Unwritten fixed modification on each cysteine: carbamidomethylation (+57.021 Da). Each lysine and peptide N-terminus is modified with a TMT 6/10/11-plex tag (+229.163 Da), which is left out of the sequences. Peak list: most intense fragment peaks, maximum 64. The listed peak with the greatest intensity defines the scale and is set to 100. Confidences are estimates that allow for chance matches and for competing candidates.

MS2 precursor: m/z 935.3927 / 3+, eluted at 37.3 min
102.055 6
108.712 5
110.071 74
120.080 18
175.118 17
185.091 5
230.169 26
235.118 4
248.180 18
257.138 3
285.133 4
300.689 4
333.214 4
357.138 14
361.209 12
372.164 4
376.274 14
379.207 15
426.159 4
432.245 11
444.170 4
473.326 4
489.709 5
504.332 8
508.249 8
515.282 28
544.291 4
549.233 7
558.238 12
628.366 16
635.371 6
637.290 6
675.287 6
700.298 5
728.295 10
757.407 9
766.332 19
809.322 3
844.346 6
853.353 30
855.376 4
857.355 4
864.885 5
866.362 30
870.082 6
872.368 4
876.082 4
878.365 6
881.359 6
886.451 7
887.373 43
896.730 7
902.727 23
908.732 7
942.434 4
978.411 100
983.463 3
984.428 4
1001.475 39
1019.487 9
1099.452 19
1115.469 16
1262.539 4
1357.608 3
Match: MAT(+79.97)IEEDPSGDSFHPDEEEGFR - 0.99
Modifications: phosphorylation on T3 | Formula: C113[13C]4H172N28[15N]O47PS | Calculated monoisotopic mass: 2803.1523 Da | Matched intensity: 74% | Bond coverage: 15 of 21 | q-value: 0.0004 | Neutral mass: 2803.156 Da
Labelled peaks:
mz,ion
102.055,Imm-E
110.071,Imm-H
120.080,Imm-F
175.118,y1
185.091,int PS
230.169,intact tag
235.118,int HP
257.138,int FH-28
285.133,int FH
333.214,a1
357.138,int DPSG
361.209,b1
372.164,int SFH
379.207,y3
432.245,b2
444.170,int PSGDS
489.709,y8^2
508.249,y4
515.282,b3-98
549.233,y9-18^2
558.238,y9^2
628.366,b4-98
637.290,y5
675.287,y11^2
757.407,b5-98
766.332,y6
844.346,y15-18^2
853.353,y15^2
855.376,b5
864.885,b14-98^2
881.359,y7
886.451,b6-98
902.727,p-98^3
978.411,y8
984.428,b6
1001.475,b7-98
1099.452,b7
1115.469,y9
1262.539,y10
1357.608,b11-98

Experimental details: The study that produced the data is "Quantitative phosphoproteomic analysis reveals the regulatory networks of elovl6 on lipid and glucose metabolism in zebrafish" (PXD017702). Sample species: Danio rerio. Conditions of this sample: material: liver; extract: IMAC phosphopeptide enrichment; tmt mix: wild type and elovl6 knockout livers. Protease used: trypsin. Precursors were fragmented using HCD; instrument: Q Exactive Plus.